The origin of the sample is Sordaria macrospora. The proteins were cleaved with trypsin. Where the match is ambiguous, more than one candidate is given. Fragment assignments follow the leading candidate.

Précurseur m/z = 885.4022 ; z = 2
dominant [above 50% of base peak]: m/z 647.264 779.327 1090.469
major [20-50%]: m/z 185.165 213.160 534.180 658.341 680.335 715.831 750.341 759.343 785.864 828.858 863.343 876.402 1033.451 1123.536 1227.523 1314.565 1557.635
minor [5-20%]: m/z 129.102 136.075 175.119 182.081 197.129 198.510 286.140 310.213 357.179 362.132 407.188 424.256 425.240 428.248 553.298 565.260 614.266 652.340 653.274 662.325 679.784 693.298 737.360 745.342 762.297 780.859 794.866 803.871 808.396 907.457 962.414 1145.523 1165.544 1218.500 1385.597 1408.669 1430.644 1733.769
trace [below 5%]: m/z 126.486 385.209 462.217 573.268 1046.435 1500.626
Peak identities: y(1) 182.081; y(5) 534.180; y(6) 647.264; y(7) 762.297; y(8) 863.343; y(9) 962.414; y(10) 1033.451; y(11) 1090.469; y(12) 1227.523; y(12)^2+ 614.266; y(13) 1314.565; y(14) 1385.597; y(14)^2+ 693.298; y(15) 1500.626; y(16) 1557.635; y(16)^2+ 779.327; y(17)^2+ 828.858; b(2) 213.160; b(4) 385.209; b(7) 680.335; b(8) 737.360; b(9) 808.396; b(10) 907.457; b(12) 1123.536; b(15) 1430.644; b(15)^2+ 715.831; b(16)^2+ 759.343; b(17)^2+ 794.866; b(7)-18 662.325; b(16)-18^2+ 750.341; b(17)-18^2+ 785.864; a(2) 185.165; a(7) 652.340; prec-18^2+ 876.402; internal DLG 286.140; Imm-Y 136.075
Rank 1: LVGDASHGAVTDLGDSAY plus a sodium ion in place of a proton (+21.982 Da), site not determined 0.90
Source protein: dihydroxy-acid dehydratase (SMACR_02039, A0A8S8ZSF6)
Position in protein: 612-629
Measured neutral mass: 1768.790 Da